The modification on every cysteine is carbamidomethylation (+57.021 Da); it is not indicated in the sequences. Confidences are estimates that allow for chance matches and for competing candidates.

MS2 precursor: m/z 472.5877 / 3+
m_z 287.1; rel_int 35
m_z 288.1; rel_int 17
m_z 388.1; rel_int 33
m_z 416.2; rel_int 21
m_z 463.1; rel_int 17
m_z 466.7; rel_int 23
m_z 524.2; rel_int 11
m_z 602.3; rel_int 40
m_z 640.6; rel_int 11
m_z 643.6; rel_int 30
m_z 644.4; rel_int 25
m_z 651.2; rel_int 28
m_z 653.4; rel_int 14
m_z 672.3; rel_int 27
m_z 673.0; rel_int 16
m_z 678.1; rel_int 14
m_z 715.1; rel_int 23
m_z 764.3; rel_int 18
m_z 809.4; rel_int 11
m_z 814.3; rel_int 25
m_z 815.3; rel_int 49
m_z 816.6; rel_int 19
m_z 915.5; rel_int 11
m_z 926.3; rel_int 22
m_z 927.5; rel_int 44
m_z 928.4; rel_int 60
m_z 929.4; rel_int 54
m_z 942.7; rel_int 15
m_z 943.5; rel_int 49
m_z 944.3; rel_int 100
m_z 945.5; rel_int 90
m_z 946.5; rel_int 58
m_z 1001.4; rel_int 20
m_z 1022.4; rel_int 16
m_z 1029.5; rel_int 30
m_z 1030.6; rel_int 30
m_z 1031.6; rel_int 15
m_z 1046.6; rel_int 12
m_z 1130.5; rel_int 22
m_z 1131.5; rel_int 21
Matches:
1. QLENISLEGERK (0.99)
Elemental formula: C59H102N18O22
Backbone bonds with an ion: 8 of 11
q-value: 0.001
Protein: 5'-3' exoribonuclease 1 (XRN1, P22147)
Protein's organism: Saccharomyces cerevisiae
Ions assigned:
- c8, 944.3
- c7, 815.3
- b8, 927.5
- z5, 602.3
- z2, 287.1
- c3, 388.1
- c11^2, 643.6
- z9, 1029.5
- z6, 715.1
- c10, 1130.5
- z3, 416.2
- c9, 1001.4
- z8, 915.5

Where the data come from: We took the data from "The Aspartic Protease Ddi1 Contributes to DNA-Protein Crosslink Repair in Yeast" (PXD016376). Species of origin: Saccharomyces cerevisiae. The study asks whether the conserved aspartic protease Ddi1 helps repair DNA-protein crosslinks in budding yeast. Chromatin from yeast lacking WSS1 and DDI1, complemented with either wild-type DDI1 or the protease-dead ddi1-D220A and treated with hydroxyurea, was compared by SILAC proteomics. Experimental condition: material: chromatin fraction. Enzymatic digestion was performed using trypsin. Instrument used: Orbitrap Fusion. Fragmentation used: EThcD. Expect fragment mass errors of up to 0.5 m/z.